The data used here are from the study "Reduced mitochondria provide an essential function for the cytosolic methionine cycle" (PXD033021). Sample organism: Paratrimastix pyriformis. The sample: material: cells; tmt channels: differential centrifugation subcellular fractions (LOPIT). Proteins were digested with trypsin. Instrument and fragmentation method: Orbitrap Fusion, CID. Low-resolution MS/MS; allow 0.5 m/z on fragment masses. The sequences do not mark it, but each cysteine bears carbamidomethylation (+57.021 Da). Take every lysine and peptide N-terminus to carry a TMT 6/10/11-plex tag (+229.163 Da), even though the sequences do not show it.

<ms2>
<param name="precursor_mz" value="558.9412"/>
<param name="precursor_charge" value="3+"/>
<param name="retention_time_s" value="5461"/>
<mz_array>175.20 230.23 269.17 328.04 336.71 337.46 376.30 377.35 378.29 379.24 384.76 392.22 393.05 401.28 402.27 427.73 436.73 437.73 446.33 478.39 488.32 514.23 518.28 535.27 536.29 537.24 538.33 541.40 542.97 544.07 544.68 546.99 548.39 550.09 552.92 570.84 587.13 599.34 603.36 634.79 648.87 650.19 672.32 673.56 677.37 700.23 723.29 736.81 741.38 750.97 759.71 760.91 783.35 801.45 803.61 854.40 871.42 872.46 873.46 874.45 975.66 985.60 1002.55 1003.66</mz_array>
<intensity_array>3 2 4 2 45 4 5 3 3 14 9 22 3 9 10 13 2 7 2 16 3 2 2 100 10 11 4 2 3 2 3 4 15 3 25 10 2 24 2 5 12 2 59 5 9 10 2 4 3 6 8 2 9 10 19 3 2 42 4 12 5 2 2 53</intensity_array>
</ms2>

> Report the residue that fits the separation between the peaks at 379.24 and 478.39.
Peak-to-peak difference 99.15; matches valine (V), residue mass 99.07.

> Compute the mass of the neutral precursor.
1673.802 Da, which is the difference m/z − 1.00728 multiplied by 3.

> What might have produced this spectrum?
{"FCYTAMHGVGFR": 0.99}

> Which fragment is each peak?
y1 (175.20) | y6²⁺ (336.71) | y3 (379.24) | b4²⁺ (401.28) | y7²⁺ (402.27) | y8²⁺ (437.73) | y4 (478.39) | y9²⁺ (488.32) | y5 (535.27) | y5 13C (536.29) | b2 (537.24) | b2 13C (538.33) | parent-H2O³⁺ (552.92) | b7²⁺ (570.84) | b8²⁺ (599.34) | b9²⁺ (648.87) | y6 or a3 (672.32) | b10²⁺ (677.37) | b3 (700.23) | b11²⁺ (750.97) | b4-H2O (783.35) | b4 (801.45) | y7 (803.61) | b5-H2O (854.40) | b5 (872.46) | b5 13C (873.46) | y8 (874.45) | y9 (975.66) | b6 (1003.66)

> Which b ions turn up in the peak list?
b2, b3, b4, b5, b6, b7, b8, b9, b10 and b11.

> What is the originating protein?
Phosphoglucomutase (PAPYR_2084, A0ABQ8UQT0), residues 240 to 251.

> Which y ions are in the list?
y1, y3, y4, y5, y6, y7, y8 and y9.